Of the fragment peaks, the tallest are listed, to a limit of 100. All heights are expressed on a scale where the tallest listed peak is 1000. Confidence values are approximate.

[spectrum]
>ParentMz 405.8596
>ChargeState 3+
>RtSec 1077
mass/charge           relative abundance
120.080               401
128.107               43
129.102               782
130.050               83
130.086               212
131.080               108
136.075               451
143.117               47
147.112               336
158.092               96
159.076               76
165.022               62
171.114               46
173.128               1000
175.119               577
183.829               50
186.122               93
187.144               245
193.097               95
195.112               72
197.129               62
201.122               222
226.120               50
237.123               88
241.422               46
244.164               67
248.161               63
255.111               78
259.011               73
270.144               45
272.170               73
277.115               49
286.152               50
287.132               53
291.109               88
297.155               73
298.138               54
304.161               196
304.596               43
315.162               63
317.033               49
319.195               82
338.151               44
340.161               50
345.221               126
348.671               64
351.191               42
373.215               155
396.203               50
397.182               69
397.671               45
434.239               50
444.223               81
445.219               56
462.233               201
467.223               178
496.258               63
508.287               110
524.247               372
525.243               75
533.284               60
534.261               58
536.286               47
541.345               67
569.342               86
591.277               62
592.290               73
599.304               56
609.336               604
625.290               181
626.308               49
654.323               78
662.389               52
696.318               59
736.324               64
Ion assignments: 120.080 is Imm-F; 136.075 is Imm-Y; 158.092 is y1-NH3; 175.119 is y1; 186.122 is b2; 286.152 is y2-H2O; 287.132 is y2-NH3; 297.155 is b3-H2O; 298.138 is b3-NH3; 304.161 is y2; 315.162 is b3; 338.151 is b6-NH3²⁺; 434.239 is a4; 444.223 is b4-H2O; 462.233 is b4; 467.223 is y3; 524.247 is y4; 591.277 is b5; 625.290 is y5; 736.324 is y6-H2O
Potential peptides:
  KGEFETGYER, 99%
Elemental formula: C53H78N14O19
Precursor mass error: +0.2 ppm
Intensity explained: 34%
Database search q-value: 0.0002
Measured neutral mass: 1214.557 Da

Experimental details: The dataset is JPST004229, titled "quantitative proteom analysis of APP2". The origin of the sample is Arabidopsis thaliana. The study examines how Rubisco large subunit (RbcL) in Arabidopsis is processed at its N-terminus by chloroplast aminopeptidases (MetAP1C, AMPP2) and the acetyltransferase GNAT7. It asks how disrupting this pathway affects Rubisco assembly, stimulation and stability. This dataset is a quantitative proteome analysis related to AMPP2. The digestion used trypsin. Which instrument and fragmentation? Orbitrap Exploris 480 and HCD.